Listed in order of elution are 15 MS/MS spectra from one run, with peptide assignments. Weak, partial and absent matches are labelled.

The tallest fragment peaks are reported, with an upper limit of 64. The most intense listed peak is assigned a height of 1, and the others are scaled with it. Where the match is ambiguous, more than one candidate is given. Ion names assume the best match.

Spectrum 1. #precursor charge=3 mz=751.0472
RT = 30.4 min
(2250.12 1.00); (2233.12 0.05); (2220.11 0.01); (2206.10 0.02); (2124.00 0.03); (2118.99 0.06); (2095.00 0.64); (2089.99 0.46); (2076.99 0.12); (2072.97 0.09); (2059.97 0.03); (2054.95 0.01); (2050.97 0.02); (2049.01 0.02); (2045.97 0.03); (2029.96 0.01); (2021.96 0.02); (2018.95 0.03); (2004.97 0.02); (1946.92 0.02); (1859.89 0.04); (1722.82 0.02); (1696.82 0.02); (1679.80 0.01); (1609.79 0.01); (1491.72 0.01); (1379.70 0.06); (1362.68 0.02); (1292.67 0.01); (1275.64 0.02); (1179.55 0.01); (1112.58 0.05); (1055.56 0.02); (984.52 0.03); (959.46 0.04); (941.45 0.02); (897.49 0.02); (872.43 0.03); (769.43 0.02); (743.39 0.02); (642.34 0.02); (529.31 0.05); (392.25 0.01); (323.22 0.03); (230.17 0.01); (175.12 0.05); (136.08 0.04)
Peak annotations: y1 +R (175.12); y5 (529.31); y12 (1292.67); y13 +S (1379.70); y15 +TE (1609.79); y16 +S (1696.82); y17 +Y (1859.89); b1 +[TMTpro]-S (392.25); b3 +YS (642.34); b4 +T (743.39); b5 +E (872.43); b6 +S (959.46); b8 +YG (1179.55); b13 (1722.82); y7-NH3 (769.43); y8-NH3 (897.49); y9-NH3 (984.52); y10-NH3 (1055.56); y11-NH3 (1112.58); y12-NH3 (1275.64); y13-NH3 (1362.68); y14-NH3 (1491.72); y16-NH3 (1679.80); b6-H2O (941.45); b17-NH3 (2059.97); Y immonium (136.08)
Proposed peptide: [TMTpro]-SYSTESYGASQTRPVSAR (prob. 99%)
Chemical formula: C89[13C]7H152N26[15N]2O34 | Matched intensity: 20%

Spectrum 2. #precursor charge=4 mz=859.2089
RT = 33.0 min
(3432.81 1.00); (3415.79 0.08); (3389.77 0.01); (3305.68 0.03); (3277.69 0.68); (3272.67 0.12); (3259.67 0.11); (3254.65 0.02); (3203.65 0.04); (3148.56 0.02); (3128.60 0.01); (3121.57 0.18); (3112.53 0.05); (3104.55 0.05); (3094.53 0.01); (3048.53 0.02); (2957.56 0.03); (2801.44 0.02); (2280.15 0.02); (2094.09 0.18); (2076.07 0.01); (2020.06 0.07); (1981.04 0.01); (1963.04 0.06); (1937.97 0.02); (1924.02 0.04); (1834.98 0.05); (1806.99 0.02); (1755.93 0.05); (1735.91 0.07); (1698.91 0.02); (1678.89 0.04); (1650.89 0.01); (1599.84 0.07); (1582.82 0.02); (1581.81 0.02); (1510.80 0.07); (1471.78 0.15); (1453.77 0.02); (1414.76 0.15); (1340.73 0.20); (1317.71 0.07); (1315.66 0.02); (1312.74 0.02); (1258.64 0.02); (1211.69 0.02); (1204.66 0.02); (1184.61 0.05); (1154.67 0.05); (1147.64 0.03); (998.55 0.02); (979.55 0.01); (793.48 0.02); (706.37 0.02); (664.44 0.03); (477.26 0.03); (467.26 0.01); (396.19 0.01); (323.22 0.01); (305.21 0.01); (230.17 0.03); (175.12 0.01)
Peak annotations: no assignments
Proposed peptide: unknown

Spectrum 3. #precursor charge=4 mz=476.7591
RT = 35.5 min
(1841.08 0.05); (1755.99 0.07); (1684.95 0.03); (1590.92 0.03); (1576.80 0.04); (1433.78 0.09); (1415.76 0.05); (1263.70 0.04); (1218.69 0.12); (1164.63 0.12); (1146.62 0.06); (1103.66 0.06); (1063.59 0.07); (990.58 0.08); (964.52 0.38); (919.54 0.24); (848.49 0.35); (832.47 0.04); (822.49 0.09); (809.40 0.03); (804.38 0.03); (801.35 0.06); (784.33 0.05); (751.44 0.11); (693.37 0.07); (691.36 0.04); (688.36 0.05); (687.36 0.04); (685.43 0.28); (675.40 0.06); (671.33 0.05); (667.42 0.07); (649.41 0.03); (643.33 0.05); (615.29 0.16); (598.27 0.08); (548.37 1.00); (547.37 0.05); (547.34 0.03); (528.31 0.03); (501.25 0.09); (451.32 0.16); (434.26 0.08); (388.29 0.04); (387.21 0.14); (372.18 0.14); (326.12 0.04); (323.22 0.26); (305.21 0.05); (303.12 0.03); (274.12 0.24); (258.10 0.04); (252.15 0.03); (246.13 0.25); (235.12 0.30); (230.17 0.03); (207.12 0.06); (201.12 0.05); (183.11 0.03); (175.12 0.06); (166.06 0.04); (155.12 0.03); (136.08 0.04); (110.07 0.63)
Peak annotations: y1 +K[TMTpro] (451.32); y2 +P (548.37); y3 +H (685.43); y4 +H (822.49); y5 +P (919.54); y6 +A (990.58); y7 +L (1103.66); y8 +D (1218.69); b2 +C[Carbamidomethyl]L (274.12); b3 +L (387.21); b4 +N (501.25); b5 +N (615.29); b7 +AD (801.35); y3-H2O (667.42); b5-NH3 (598.27); b7-NH3 (784.33); a2 (246.13); internal PH-CO (207.12); internal PH (235.12); internal PHH (372.18); H immonium (110.07); intact tag (305.21)
Proposed peptide: C[Carbamidomethyl]LLNNADLAPHHPK[TMTpro] (prob. 99%)
Chemical formula: C77[13C]7H135N23[15N]2O23S | Matched intensity: 60%

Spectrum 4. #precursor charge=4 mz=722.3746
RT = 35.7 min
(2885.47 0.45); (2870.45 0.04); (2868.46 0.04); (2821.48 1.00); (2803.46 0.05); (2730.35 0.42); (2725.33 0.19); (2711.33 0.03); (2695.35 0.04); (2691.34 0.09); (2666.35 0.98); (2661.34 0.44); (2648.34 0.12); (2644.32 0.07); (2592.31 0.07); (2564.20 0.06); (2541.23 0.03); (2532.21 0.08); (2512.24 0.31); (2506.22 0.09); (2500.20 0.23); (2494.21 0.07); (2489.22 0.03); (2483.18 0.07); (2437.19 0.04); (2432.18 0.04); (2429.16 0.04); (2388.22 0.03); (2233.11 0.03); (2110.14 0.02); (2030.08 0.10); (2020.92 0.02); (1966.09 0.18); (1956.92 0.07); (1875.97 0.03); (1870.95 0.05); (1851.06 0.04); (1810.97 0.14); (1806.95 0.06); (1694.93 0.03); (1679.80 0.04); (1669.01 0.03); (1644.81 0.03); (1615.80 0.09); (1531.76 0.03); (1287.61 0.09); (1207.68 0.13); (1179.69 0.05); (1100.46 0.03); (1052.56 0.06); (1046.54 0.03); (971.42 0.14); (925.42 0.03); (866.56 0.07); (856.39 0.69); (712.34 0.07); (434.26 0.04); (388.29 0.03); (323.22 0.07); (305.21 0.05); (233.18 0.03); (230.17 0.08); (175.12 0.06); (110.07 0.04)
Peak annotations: y1 +R (175.12); y5 (712.34); y7 +GS (856.39); y8 +N[Deamidated] (971.42); y9 +E (1100.46); y11 +M[Oxidation]K[TMTpro] (1679.80); y14 +PED (2020.92); b1 +[TMTpro]-E (434.26); b2 +K[TMTpro] (866.56); b5 +PED (1207.68); y11-CH4SO (1615.80); y14-CH4SO (1956.92); b15-NH3 (2695.35); a5 (1179.69); intact tag (305.21)
Proposed peptide: [TMTpro]-EK[TMTpro]PEDM[Oxidation]K[TMTpro]EN[Deamidated]GSPYNYR (prob. 99%)
Chemical formula: C107[13C]21H199N25[15N]6O41S | Matched intensity: 20%

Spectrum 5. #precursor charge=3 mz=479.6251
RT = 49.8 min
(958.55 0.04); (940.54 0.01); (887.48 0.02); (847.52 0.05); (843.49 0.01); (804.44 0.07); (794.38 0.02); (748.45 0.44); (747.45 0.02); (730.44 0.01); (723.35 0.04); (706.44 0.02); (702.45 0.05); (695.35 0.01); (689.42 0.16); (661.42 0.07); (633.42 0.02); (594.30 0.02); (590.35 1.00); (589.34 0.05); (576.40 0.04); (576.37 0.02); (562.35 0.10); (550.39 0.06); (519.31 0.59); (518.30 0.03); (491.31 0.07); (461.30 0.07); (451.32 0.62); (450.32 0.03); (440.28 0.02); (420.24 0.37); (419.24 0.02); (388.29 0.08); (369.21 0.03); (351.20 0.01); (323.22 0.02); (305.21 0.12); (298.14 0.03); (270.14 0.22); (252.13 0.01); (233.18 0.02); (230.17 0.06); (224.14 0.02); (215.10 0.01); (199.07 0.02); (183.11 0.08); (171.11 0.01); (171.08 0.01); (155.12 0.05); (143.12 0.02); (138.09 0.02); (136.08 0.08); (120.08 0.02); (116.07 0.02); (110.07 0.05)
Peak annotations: y1 +K[TMTpro] (451.32); y2 +V (550.39); y3 +T[Dehydrated] (633.42); y4 +D (748.45); y5 +V (847.52); b1 +[TMTpro]-D (420.24); b2 +V (519.31); b3 +A (590.35); b4 +V (689.42); b5 +D (804.44); b6 +T[Dehydrated] (887.48); y4-H2O (730.44); a2 (491.31); a3 (562.35); a4 (661.42); internal VA-CO (143.12); internal T[Dehydrated]V-CO (155.12); internal DT[Dehydrated]-CO (171.08); internal VA (171.11); internal T[Dehydrated]V (183.11); internal DT[Dehydrated] (199.07); internal VD (215.10); internal VDT[Dehydrated] (298.14); intact tag (305.21)
Proposed peptide: [TMTpro]-DVAVDT[Dehydrated]VK[TMTpro] (prob. 90%)
Chemical formula: C52[13C]14H111N11[15N]4O19 | Matched intensity: 78%

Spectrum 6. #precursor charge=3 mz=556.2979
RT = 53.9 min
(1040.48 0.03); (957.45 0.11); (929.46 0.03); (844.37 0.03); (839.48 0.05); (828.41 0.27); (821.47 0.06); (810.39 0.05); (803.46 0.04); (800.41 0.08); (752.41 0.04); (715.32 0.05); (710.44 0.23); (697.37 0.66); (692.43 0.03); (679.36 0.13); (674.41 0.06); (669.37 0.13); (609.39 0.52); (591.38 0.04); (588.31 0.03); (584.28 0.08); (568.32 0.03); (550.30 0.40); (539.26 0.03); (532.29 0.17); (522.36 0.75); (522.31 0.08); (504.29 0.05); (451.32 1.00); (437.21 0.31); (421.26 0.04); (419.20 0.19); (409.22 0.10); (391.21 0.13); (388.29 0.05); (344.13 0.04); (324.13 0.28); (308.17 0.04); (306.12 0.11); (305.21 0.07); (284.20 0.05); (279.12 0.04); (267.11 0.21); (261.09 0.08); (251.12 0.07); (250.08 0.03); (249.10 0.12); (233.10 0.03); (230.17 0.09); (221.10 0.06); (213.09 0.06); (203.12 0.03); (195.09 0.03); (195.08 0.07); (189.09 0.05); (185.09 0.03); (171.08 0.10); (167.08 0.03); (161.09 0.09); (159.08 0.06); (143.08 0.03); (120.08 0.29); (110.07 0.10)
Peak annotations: y1 +K[TMTpro] (451.32); y2 +A (522.36); y3 +S (609.39); y4 +T (710.44); y5 +E (839.48); b2 +EH (267.11); b3 +G (324.13); b4 +L (437.21); b5 +I (550.30); b6 +F (697.37); b7 +M (828.41); b8 +E (957.45); y3-H2O (591.38); y4-H2O (692.43); y5-H2O (821.47); b2-H2O (249.10); b3-H2O (306.12); b4-H2O (419.20); b5-H2O (532.29); b6-H2O (679.36); b7-H2O (810.39); b9-H2O (1040.48); a4 (409.22); a6 (669.37); a7 (800.41); a8 (929.46); internal SA (159.08); internal TS-CO (161.09); internal TS-H2O (171.08); internal TS (189.09); internal HG (195.09); internal ME-CO (233.10); internal FM-CO (251.12); internal ME (261.09); internal FM (279.12); internal GLI (284.20); internal HGL (308.17); internal HGLI (421.26); H immonium (110.07); F immonium (120.08); intact tag (305.21)
Proposed peptide: EHGLIFMETSAK[TMTpro] (prob. 99%)
Chemical formula: C68[13C]7H120N16[15N]2O22S | Matched intensity: 86%

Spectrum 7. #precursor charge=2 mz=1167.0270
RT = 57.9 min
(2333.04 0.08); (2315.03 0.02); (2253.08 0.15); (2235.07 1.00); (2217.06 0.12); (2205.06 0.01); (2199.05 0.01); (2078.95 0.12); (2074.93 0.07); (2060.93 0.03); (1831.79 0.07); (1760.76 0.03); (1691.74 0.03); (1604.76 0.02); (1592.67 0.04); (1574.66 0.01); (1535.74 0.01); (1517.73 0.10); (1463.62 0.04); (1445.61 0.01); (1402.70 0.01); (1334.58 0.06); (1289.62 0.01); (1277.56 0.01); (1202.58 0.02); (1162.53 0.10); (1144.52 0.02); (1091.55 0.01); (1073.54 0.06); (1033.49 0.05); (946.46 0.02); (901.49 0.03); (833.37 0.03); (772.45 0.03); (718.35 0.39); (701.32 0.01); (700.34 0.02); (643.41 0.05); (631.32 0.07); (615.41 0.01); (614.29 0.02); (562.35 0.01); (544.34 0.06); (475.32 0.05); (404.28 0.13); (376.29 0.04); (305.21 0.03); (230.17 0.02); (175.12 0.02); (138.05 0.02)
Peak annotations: y1 +R (175.12); y6 (631.32); y7 +S (718.35); y8 +D (833.37); y9 +L (946.46); y10 +S (1033.49); y11 +E (1162.53); y12 +D (1277.56); y13 +G (1334.58); y14 +E (1463.62); y15 +E (1592.67); y16 +V (1691.74); b1 +[TMTpro]-V (404.28); b2 +A (475.32); y6-NH3 (614.29); y7-H2O (700.34); y7-NH3 (701.32); y11-H2O (1144.52); y14-H2O (1445.61); y15-H2O (1574.66); y17-H3PO4 (1760.76); y18-H3PO4 (1831.79); b3-H3PO4 (544.34); b4-H3PO4 (643.41); b5-H3PO4 (772.45); b6-H3PO4 (901.49); b8-H3PO4 (1073.54); b9-H3PO4 (1202.58); b10-H3PO4 (1289.62); b11-H3PO4 (1402.70); b12-H3PO4 (1517.73); b13-H3PO4 (1604.76); a1 (376.29); precursor (2333.04); intact tag (305.21)
Proposed peptide: [TMTpro]-VAS[Phospho]VEEGDESLDSPGSQSR (prob. 98%)
Chemical formula: C85[13C]7H151N24[15N]2O42P | Matched intensity: 53%

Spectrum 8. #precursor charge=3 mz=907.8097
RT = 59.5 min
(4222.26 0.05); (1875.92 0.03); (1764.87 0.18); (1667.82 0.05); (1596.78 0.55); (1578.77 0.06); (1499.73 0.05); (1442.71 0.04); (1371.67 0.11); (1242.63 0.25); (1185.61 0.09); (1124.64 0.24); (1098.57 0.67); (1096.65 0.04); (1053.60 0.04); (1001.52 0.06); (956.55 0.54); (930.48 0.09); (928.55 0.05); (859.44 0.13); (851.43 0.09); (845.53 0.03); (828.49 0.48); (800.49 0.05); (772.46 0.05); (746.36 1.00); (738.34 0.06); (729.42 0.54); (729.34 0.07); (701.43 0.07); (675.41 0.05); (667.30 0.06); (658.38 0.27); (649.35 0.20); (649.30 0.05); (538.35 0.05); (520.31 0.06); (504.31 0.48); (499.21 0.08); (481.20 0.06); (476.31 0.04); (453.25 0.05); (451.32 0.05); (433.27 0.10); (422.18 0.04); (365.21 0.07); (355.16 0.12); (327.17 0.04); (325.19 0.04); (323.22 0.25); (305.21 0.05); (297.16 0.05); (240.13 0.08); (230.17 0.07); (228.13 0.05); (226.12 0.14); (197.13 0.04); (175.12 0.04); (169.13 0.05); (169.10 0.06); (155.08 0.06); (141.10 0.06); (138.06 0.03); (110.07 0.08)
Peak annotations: y1 +R (175.12); y3 +SC[Carbamidomethyl] (422.18); y7 (746.36); y8 +I (859.44); y9 +A (930.48); y10 +A (1001.52); y11 +P (1098.57); y12 +S (1185.61); y13 +G (1242.63); y14 +E (1371.67); y15 +A (1442.71); y16 +G (1499.73); y17 +P (1596.78); y18 +A (1667.82); y19 +P (1764.87); b2 +[TMTpro]-GA (433.27); b3 +A (504.31); b5 +PG (658.38); b6 +A (729.42); b7 +V (828.49); b8 +Q (956.55); b9 +P (1053.60); b10 +A (1124.64); y7-NH3 (729.34); y17-H2O (1578.77); a3 (476.31); a6 (701.43); a7 (800.49); a8 (928.55); a10 (1096.65); internal AP-CO (141.10); internal PG (155.08); internal AP (169.10); internal QP (226.12); internal VQ (228.13); internal AAP (240.13); internal QPA (297.16); internal VQP (325.19); internal SPAA (327.17); internal PGAE (355.16); internal PGAVQ (453.25); internal PGAEGS (499.21); intact tag (305.21)
Proposed peptide: [TMTpro]-GAAPGAVQPAPGAEGSPAAIPGAVSC[Carbamidomethyl]R at M+1 (prob. 99%)
Chemical formula: C110[13C]7H191N33[15N]2O37S | Matched intensity: 83%

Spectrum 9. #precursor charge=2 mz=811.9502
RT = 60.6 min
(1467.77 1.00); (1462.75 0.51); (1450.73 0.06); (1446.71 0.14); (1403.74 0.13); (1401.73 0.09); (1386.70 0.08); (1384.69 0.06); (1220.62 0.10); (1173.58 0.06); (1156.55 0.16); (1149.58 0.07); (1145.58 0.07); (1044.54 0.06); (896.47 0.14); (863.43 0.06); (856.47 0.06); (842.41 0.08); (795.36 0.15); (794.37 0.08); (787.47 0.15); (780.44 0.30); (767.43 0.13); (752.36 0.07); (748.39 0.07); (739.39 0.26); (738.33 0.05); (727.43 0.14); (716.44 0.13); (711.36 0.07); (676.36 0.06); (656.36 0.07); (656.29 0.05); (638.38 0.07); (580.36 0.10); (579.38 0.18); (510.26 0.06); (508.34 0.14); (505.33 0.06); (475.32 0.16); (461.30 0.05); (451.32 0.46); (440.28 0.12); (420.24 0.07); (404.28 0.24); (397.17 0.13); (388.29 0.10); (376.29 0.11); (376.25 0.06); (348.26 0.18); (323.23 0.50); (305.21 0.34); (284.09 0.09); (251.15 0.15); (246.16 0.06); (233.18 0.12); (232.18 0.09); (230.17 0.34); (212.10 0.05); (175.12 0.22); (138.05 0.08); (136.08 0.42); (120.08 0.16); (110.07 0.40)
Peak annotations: y1 +K[TMTpro] (451.32); y2 +E (580.36); y3 +F (727.43); y4 +E (856.47); b1 +[TMTpro]-V (404.28); b2 +A (475.32); b3 +Y (638.38); b4 +E (767.43); b5 +E (896.47); a1 (376.29); F immonium (120.08); Y immonium (136.08); intact tag (305.21)
Proposed peptide: [TMTpro]-VAYEEFEK[TMTpro] (prob. 99%)
Chemical formula: C63[13C]14H117N11[15N]4O22 | Matched intensity: 25%

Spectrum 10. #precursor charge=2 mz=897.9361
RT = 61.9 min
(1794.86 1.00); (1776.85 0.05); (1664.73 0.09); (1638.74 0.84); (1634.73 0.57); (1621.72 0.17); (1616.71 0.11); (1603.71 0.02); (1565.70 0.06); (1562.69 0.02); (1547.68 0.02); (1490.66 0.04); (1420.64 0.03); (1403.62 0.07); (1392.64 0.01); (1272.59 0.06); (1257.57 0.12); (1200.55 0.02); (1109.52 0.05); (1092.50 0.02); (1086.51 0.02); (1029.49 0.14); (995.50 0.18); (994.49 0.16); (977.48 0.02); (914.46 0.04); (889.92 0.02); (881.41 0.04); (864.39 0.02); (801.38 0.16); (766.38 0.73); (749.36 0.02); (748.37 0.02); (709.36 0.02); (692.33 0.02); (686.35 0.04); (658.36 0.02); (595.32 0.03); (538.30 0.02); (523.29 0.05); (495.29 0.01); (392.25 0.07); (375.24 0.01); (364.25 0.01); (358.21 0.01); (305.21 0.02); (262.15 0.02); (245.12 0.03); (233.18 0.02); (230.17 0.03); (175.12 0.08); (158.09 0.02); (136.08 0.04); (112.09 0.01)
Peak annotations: y1 +R (175.12); y2 +S (262.15); y3 +I (375.24); y4 +Y (538.30); y5 +G (595.32); y6 +N (709.36); y7 +G (766.38); y8 +D (881.41); y9 +L (994.49); y10 +D (1109.52); y11 +Y (1272.59); y12 +M (1403.62); b1 +[TMTpro]-S (392.25); b2 +M (523.29); b3 +Y (686.35); b4 +D (801.38); b5 +L (914.46); b6 +D (1029.49); b7 +G (1086.51); b8 +N (1200.55); b9 +G (1257.57); b10 +Y (1420.64); y1-NH3 (158.09); y2-NH3 (245.12); y3-NH3 (358.21); y6-NH3 (692.33); y7-H2O (748.37); y7-NH3 (749.36); y8-NH3 (864.39); y9-NH3 (977.48); y10-NH3 (1092.50); a1 (364.25); a2 (495.29); a3 (658.36); a10 (1392.64); precursor (1794.86); R-NH3 immonium (112.09); Y immonium (136.08); intact tag (305.21); y9 M+1 (995.50)
Proposed peptide: [TMTpro]-SMYDLDGNGYISR (prob. 99%)
Chemical formula: C71[13C]7H120N18[15N]2O26S | Matched intensity: 62%

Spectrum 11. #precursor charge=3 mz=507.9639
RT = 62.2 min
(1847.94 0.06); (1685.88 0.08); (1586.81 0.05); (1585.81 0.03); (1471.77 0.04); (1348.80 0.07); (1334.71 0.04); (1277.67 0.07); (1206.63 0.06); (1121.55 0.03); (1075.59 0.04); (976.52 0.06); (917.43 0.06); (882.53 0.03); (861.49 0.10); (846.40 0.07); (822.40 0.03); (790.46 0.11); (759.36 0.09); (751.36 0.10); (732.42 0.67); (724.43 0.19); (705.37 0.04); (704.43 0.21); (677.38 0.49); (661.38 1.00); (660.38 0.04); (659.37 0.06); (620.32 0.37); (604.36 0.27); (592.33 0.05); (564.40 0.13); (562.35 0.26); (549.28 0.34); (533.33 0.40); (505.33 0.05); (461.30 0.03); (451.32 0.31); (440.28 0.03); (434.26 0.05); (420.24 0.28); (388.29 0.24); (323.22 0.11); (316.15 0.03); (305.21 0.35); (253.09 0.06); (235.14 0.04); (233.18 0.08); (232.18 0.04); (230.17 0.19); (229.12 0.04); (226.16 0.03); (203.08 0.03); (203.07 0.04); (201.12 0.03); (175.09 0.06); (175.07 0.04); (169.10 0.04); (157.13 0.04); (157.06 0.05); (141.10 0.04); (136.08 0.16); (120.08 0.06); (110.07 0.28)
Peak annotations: y1 +K[TMTpro] (451.32); y1 2+ (226.16); y2 +E[Dehydrated] (562.35); y3 +D (677.38); y4 +L (790.46); y5 +A (861.49); b1 +[TMTpro]-D (420.24); b2 +L (533.33); b3 +A (604.36); b4 +G (661.38); b5 +A (732.42); y3-H2O (659.37); a2 (505.33); a5 (704.43); internal LD-CO (201.12); internal LD (229.12); intact tag (305.21)
Proposed peptide: [TMTpro]-DLAGALDE[Dehydrated]K[TMTpro] (prob. 80%); or [TMTpro]-DLAGALD[Dehydrated]EK[TMTpro] (prob. 10%)

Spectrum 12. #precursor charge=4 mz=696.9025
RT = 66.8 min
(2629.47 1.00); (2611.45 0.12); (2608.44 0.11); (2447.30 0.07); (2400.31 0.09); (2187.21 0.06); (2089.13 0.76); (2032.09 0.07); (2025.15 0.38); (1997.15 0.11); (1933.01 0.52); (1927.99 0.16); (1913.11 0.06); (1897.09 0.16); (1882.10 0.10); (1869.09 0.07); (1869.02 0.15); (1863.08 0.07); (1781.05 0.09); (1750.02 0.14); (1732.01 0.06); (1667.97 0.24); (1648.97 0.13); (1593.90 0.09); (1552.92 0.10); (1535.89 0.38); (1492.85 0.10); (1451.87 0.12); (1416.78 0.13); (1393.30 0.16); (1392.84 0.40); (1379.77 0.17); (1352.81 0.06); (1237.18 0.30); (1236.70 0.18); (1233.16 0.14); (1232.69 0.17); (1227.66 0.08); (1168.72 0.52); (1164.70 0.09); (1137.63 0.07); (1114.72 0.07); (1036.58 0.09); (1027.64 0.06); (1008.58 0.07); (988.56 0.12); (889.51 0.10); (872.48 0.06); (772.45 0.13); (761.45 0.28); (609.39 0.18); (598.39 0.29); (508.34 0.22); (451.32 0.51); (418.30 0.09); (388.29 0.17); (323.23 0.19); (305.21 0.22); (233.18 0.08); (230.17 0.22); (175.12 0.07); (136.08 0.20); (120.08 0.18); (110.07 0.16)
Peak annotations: y1 +K[TMTpro] (451.32); y2 +G (508.34); y3 +T (609.39); y4 +Y (772.45); b6 (1168.72); b8 +PS (1352.81); b9 +V (1451.87); b10 +T (1552.92); b10-NH3 (1535.89); b13-H2O (1863.08); Y immonium (136.08); intact tag (305.21)
Proposed peptide: [TMTpro]-SSSLGK[TMTpro]PSVTNITMYTGK[TMTpro] at M+1 (prob. 90%)
Chemical formula: C104[13C]21H210N24[15N]6O37S | Matched intensity: 23%

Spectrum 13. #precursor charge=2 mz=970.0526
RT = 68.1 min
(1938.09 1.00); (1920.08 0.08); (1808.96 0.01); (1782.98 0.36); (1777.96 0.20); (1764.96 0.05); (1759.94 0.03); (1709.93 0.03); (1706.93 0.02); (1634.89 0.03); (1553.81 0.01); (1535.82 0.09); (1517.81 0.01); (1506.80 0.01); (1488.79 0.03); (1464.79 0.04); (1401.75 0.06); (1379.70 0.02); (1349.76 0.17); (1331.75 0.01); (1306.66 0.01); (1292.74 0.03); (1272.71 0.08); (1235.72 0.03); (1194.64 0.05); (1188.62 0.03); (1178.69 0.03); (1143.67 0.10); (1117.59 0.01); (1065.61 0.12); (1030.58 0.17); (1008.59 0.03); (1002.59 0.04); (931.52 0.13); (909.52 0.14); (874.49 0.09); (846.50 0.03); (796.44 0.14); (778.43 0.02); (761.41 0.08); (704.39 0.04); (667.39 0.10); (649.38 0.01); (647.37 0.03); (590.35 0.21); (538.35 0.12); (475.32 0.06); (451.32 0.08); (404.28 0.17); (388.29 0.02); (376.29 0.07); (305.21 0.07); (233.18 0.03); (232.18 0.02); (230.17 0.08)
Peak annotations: y1 +K[TMTpro] (451.32); y2 +S (538.35); y3 +E (667.39); y4 +E (796.44); y5 +I (909.52); y6 +V (1008.59); y7 +G (1065.61); y8 +L (1178.69); y9 +G (1235.72); y10 +G (1292.74); y11 +G (1349.76); y12 +D (1464.79); y13 +A (1535.82); b1 +[TMTpro]-V (404.28); b2 +A (475.32); b3 +D (590.35); b4 +G (647.37); b5 +G (704.39); b6 +G (761.41); b7 +L (874.49); b8 +G (931.52); b9 +V (1030.58); b10 +I (1143.67); b11 +E (1272.71); b12 +E (1401.75); b13 +S (1488.79); y3-H2O (649.38); y4-H2O (778.43); y11-H2O (1331.75); y13-H2O (1517.81); a1 (376.29); a7 (846.50); a9 (1002.59); intact tag (305.21)
Proposed peptide: [TMTpro]-VADGGGLGVIEESK[TMTpro] (prob. 99%)
Chemical formula: C72[13C]14H145N17[15N]4O28 | Matched intensity: 56%

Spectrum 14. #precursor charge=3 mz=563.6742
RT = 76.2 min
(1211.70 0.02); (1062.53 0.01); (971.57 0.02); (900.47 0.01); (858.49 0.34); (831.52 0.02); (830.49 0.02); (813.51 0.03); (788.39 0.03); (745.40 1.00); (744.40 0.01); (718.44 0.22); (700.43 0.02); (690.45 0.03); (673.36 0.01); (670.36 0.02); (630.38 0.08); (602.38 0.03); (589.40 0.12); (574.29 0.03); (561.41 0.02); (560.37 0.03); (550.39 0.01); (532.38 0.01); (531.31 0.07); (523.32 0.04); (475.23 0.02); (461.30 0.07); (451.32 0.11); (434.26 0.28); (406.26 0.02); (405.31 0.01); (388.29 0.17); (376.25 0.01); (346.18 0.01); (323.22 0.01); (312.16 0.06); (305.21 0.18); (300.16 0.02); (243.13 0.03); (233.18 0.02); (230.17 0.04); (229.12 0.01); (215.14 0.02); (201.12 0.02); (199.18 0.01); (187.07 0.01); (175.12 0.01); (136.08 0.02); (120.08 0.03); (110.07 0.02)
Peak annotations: y1 +K[TMTpro] (451.32); y2 +V (550.39); y4 +E[Dehydrated]G (718.44); y5 +I (831.52); b1 +[TMTpro]-E (434.26); b2 +P (531.31); b3 +V (630.38); b4 +D (745.40); b5 +I (858.49); b6 +I (971.57); y2-H2O (532.38); y3-H2O (589.40); y4-H2O (700.43); y5-H2O (813.51); a1 (406.26); a3 (602.38); a5 (830.49); internal DI-CO (201.12); internal DI (229.12); internal PVD (312.16); intact tag (305.21)
Proposed peptide: [TMTpro]-EPVDIIE[Dehydrated]GVK[TMTpro] (prob. 55%)

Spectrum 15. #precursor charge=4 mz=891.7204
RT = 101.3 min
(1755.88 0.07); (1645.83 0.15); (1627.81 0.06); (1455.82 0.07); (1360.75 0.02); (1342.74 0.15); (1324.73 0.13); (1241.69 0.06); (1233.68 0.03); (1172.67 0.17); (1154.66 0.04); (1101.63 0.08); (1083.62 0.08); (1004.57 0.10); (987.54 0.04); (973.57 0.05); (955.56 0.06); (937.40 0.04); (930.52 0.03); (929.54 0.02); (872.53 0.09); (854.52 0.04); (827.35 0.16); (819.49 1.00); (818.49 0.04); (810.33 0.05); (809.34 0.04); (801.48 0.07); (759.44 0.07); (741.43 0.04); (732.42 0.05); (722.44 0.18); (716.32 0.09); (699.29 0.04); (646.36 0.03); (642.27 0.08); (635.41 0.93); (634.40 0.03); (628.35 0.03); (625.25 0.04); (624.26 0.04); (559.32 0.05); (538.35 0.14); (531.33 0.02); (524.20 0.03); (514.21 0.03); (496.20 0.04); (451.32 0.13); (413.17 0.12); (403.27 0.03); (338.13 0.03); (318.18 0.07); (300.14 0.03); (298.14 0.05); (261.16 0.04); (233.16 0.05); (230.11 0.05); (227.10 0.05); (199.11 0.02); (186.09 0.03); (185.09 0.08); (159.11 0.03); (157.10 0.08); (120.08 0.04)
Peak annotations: y1 +K[TMTpro] (451.32); y2 +S (538.35); y3 +P (635.41); y4 +S (722.44); y5 +P (819.49); y7 +GQ (1004.57); y9 +TQ (1233.68); y13 (1645.83); b2 +LF (261.16); b3 +G (318.18); b6 +LGA (559.32); b7 +S (646.36); b8 +L (759.44); b9 +L (872.53); b10 +T (973.57); b11 +Q (1101.63); b12 +A (1172.67); b14 +ST (1360.75); y5-H2O (801.48); y6-H2O (929.54); y6-NH3 (930.52); y7-NH3 (987.54); y13-H2O (1627.81); y14-H2O (1755.88); b7-H2O (628.35); b8-H2O (741.43); b9-H2O (854.52); b10-H2O (955.56); b11-H2O (1083.62); b12-H2O (1154.66); b13-H2O (1241.69); b14-H2O (1342.74); b15-H2O (1455.82); a2 (233.16); a6 (531.33); internal PS-CO (157.10); internal PS (185.09); internal QG (186.09); internal PE-CO (199.11); internal PE (227.10); internal TQ (230.11); internal PEA (298.14); internal PEAD (413.17); internal PEADT (514.21); internal PEADTQ (642.27); F immonium (120.08)
Proposed peptide: LFGLGASLLTQASTLMSVQPEADTQGQPSPSK[TMTpro] (prob. 99%)
Chemical formula: C149[13C]7H256N38[15N]2O52S | Matched intensity: 84%

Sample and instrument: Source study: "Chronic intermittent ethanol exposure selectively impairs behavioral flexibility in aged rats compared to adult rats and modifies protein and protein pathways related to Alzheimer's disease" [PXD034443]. Sample origin: Rattus norvegicus. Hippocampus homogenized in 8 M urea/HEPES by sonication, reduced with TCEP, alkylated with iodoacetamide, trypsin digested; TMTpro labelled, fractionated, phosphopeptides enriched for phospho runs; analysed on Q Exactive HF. Conditions of this sample: material: hippocampus; time: young adult (8 weeks old at start); tmt mix: ethanol gavage and water gavage rats; fraction: 20. Protein cleavage by trypsin. Note that the instrument was Q Exactive HF.